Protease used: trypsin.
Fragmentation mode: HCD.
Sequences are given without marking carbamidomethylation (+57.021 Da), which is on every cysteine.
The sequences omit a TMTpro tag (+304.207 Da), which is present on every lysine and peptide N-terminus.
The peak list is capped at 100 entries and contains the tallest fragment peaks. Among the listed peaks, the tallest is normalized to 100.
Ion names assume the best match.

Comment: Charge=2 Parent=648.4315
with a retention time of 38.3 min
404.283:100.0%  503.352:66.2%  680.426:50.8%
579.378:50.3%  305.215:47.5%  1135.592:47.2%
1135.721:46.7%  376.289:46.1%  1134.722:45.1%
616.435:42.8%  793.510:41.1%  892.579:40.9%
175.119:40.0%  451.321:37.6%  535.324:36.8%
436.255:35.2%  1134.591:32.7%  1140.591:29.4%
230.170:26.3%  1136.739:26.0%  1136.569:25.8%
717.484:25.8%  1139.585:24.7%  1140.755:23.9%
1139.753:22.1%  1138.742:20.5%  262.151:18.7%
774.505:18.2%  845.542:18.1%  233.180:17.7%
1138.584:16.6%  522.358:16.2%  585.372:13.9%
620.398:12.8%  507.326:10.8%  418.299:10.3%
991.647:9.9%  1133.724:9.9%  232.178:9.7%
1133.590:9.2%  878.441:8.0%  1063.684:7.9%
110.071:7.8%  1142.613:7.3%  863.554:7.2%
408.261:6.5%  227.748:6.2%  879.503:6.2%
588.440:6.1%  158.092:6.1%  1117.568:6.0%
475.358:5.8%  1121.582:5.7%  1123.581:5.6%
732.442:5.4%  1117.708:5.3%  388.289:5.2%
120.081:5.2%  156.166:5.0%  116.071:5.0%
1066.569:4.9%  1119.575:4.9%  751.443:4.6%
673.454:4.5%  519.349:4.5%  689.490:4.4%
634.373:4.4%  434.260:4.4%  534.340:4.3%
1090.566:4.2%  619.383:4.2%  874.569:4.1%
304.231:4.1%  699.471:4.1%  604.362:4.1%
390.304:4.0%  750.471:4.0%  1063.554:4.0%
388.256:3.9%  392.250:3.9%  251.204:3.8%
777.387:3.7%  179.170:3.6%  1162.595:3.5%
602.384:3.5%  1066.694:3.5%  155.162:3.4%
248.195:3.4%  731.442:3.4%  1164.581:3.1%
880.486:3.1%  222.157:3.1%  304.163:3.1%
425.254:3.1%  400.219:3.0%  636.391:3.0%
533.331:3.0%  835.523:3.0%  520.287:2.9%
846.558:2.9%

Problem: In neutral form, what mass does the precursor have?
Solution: 1294.848 Da, obtained as 2 × (m/z − 1.00728).

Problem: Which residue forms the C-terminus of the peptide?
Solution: Lysine, K.

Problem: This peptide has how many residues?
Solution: It contains 7 residues.

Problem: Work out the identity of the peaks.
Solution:
404.283	b1
503.352	b2
680.426	y4
579.378	y3
305.215	tag ion
376.289	a1
616.435	b3
793.510	y5
892.579	y6
451.321	y1
717.484	b4
774.505	b5
845.542	b6
522.358	y2
588.440	a3
475.358	a2
689.490	a4
874.569	y6-H2O
699.471	b4-H2O
388.256	y5-H2O++

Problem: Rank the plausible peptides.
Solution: VVLTGAK
Certainty: 0.99

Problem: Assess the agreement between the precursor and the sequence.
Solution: The m/z should be 648.4308 in theory, so the error is +1.1 ppm.

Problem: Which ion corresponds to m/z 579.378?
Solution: The ion y3 accounts for m/z 579.378: the last 3 residues (GAK), charge 1+.

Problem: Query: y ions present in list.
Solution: y1, y2, y3, y4, y5 and y6.